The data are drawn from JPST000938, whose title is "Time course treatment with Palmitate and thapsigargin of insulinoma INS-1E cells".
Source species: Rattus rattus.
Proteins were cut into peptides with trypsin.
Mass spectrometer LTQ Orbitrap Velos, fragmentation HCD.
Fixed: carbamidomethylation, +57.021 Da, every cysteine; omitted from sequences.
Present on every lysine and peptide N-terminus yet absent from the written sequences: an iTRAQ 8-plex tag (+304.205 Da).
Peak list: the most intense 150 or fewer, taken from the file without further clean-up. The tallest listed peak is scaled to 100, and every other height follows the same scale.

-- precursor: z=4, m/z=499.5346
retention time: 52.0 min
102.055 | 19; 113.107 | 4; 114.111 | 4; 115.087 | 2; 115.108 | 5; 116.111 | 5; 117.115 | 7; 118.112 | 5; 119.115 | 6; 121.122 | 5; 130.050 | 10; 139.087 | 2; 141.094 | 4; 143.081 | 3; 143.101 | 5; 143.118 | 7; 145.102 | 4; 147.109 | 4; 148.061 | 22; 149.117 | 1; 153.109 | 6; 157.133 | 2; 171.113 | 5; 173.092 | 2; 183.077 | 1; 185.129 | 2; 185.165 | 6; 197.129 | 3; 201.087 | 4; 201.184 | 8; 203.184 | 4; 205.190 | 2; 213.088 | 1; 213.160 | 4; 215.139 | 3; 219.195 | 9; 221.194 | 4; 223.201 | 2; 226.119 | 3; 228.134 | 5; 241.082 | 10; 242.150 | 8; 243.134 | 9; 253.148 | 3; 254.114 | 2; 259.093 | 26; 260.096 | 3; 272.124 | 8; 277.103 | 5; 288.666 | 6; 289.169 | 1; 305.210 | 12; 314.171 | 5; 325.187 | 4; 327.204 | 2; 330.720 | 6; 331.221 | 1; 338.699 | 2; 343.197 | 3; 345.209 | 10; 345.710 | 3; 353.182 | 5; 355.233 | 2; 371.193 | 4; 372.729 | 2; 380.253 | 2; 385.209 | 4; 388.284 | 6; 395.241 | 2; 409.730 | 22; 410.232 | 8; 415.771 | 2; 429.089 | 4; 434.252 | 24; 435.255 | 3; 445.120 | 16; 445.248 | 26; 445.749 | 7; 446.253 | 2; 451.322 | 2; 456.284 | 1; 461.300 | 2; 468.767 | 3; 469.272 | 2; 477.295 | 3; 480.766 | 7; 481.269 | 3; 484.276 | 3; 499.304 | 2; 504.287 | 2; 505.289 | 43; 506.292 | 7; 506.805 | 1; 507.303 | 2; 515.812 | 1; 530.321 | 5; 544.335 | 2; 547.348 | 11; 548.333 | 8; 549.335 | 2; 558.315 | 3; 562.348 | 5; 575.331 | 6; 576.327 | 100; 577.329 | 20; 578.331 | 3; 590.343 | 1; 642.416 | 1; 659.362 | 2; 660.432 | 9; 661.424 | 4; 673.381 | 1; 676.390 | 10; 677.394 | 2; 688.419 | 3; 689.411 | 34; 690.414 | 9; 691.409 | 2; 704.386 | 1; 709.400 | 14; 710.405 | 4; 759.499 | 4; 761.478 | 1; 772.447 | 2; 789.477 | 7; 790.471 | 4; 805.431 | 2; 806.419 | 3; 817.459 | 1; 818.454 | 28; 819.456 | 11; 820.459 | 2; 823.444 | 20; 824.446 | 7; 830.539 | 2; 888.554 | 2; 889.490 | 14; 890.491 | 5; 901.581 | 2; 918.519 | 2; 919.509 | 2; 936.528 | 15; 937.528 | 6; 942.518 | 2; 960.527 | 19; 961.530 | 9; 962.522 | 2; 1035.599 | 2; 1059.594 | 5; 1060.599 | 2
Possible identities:
* EAALEAAVLNKEE 0.99
PTMs: only the fixed ones; Elemental formula: C73[13C]14H147N21[15N]2O29; Calculated mass: 1994.1145 Da; Intensity explained: 73%; Cleavages seen: 12 of 12; Measured neutral mass: 1994.109 Da
What each peak is: 576.327 b3, 505.289 b2, 689.411 b4, 818.454 b5, 259.093 y2-18, 434.252 b1, 148.061 y1, 823.444 y4, 577.329 b3+i, 960.527 b7, 102.055 imm. E, 936.528 y5, 889.490 b6, 709.400 y3, 305.210 tag ion, 547.348 int NK, 819.456 b5+i, 130.050 y1-18, 676.390 int NKE, 243.134 int LE, 690.414 b4+i, 660.432 int LNK, 961.530 b7+i, 242.150 int AAV, 548.333 a3, 272.124 int EAA, 506.292 b2+i, 789.477 int LNKE, 143.118 int AV-28, 824.446 y4+i, 117.115 tag reporter, 119.115 tag reporter, 185.165 int VL-28, 937.528 y5+i, 116.111 tag reporter, 228.134 int LN, 314.171 int ALE, 277.103 y2, 115.108 tag reporter, 121.122 tag reporter, 118.112 tag reporter, 890.491 b6+i, 562.348 int KE, 1059.594 b8, 171.113 int AV, 371.193 int EAAV, 201.087 int EA, 114.111 tag reporter, 790.471 int LNKE+i, 385.209 int AALE, 113.107 tag reporter, 759.499 int VLNK, 213.160 int VL, 661.424 a4, 710.405 y3+i, 435.255 b1+i, 143.081 int AA, 806.419 y4-17, 468.767 y5^2, 215.139 int LE-28, 260.096 y2-18+i, 578.331 b3+2i, 477.295 a2, 558.315 b3-18, 254.114 int EAA-18, 1035.599 y6, 919.509 y5-17, 157.133 int AL-28, 1060.599 b8+i, 677.394 int NKE+i, 805.431 y4-18, 469.272 y5^2+i, 185.129 int AL, 942.518 b7-18, 962.522 b7+2i, 115.087 int AA-28, 355.233 int AAVL, 918.519 y5-18, 691.409 b4+2i, 173.092 int EA-28, 549.335 a3+i, 327.204 int VLN, 544.335 int KE-18, 507.303 b2+2i, 820.459 b5+2i, 183.077 int EA-18